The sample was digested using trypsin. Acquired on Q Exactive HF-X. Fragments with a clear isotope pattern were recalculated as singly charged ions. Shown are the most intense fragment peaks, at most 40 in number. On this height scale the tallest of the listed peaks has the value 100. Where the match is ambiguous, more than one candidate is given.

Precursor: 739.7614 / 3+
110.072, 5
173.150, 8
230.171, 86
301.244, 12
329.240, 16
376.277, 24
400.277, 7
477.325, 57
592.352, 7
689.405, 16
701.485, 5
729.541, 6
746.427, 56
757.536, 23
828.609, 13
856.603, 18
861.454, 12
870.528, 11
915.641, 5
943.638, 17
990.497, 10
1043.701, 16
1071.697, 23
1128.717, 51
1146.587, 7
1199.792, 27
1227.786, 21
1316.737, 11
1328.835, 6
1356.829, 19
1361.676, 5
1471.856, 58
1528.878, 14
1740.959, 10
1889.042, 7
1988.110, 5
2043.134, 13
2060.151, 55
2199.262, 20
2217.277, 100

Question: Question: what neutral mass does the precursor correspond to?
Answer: 2216.262 Da, from (m/z − 1.00728) × 3.

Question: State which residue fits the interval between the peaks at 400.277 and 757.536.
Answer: Between the peaks lies a gap of 357.259, matching lysine (K) with a TMT 6/10/11-plex tag, for which the residue mass is 357.258.

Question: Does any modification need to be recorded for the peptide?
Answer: Yes. Reportable: a TMT 6/10/11-plex tag on the N-terminus, a TMT 6/10/11-plex tag on K3 and a TMT 6/10/11-plex tag on K15.

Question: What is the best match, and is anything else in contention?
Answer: (+229.16)-VAK(+229.16)VSQGVEDGPDTK(+229.16) (near certain)

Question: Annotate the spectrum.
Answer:
m/z 230.171: cleaved tag
m/z 301.244: a1
m/z 329.240: b1
m/z 376.277: y1
m/z 400.277: b2
m/z 477.325: y2
m/z 592.352: y3
m/z 689.405: y4
m/z 729.541: a3
m/z 746.427: y5
m/z 757.536: b3
m/z 828.609: a4
m/z 856.603: b4
m/z 861.454: y6
m/z 915.641: a5
m/z 943.638: b5
m/z 990.497: y7
m/z 1043.701: a6
m/z 1071.697: b6
m/z 1128.717: b7
m/z 1146.587: y9
m/z 1199.792: a8
m/z 1227.786: b8
m/z 1328.835: a9
m/z 1356.829: b9
m/z 1361.676: y11
m/z 1471.856: b10
m/z 1528.878: b11
m/z 1740.959: b13
m/z 1889.042: y14
m/z 2217.277: precursor

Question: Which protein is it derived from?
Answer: SUMO-activating enzyme subunit 1 (SAE1, Q9UBE0), residues 181 to 195.